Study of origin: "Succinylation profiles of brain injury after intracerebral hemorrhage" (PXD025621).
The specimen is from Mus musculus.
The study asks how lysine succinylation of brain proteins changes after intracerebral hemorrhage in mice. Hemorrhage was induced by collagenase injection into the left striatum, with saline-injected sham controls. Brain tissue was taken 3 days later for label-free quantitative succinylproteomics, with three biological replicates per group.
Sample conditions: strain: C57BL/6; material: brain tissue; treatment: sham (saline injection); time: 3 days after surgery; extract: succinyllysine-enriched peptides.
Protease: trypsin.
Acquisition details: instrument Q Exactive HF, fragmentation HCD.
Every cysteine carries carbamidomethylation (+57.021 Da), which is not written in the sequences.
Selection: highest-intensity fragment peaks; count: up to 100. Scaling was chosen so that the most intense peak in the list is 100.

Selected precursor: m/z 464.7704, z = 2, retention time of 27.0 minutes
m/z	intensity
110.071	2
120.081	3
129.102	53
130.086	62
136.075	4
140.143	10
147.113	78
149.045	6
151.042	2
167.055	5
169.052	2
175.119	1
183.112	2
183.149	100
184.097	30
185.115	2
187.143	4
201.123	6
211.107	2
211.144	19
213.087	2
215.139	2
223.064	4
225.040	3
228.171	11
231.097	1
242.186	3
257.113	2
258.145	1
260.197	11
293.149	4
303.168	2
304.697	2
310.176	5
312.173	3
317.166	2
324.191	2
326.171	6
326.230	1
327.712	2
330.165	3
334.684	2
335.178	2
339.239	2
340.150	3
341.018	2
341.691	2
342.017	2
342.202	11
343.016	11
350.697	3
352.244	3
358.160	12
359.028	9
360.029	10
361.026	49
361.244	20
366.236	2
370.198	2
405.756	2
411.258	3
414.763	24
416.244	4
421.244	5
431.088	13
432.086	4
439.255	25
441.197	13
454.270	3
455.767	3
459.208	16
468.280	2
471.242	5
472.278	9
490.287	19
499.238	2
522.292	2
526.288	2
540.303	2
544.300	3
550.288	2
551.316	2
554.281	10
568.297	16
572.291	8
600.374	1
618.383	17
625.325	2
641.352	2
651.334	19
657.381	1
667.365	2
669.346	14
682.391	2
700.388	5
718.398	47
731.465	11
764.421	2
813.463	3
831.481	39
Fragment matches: 147.113 = y1 +K, 260.197 = y2 +I, 361.244 = y3 +T, 490.287 = y4 +E, 718.398 = y5 +K[+100.0160], 831.481 = y6 +L, 416.244 = y6 2+, 211.144 = b2 +PL, 439.255 = b3 +K[+100.0160], 568.297 = b4 +E, 669.346 = b5 +T, 335.178 = b5 2+, 129.102 = y1-H2O, 130.086 = y1-NH3, 242.186 = y2-H2O, 472.278 = y4-H2O, 700.388 = y5-H2O, 350.697 = y5-H2O 2+, 421.244 = b3-H2O, 550.288 = b4-H2O, 651.334 = b5-H2O, 326.171 = b5-H2O 2+, 764.421 = b6-H2O, 183.149 = a2, 411.258 = a3, 540.303 = a4, 641.352 = a5, 455.767 = parent-H2O 2+, 187.143 = internal TI-CO, 213.087 = internal ET-H2O, 215.139 = internal TI, 231.097 = internal ET, 330.165 = internal K[+100.0160]E-CO, 340.150 = internal K[+100.0160]E-H2O, 342.202 = internal LK[+100.0160], 358.160 = internal K[+100.0160]E, 441.197 = internal K[+100.0160]ET-H2O, 459.208 = internal K[+100.0160]ET, 471.242 = internal LK[+100.0160]E, 572.291 = internal LK[+100.0160]ET
Best candidate: PLK[+100.0160]ETIK
Assignment confidence: probable, 90%
Also possible: none close
PTMs: succinylation on K3; Calculated monoisotopic mass: 927.5277 Da; Mass error: -1.6 ppm; Cleavages seen: 6 of 6; Protein: ATP synthase F(1) complex catalytic subunit beta, mitochondrial (Atp5f1b, P56480); Stretches of unproven order: none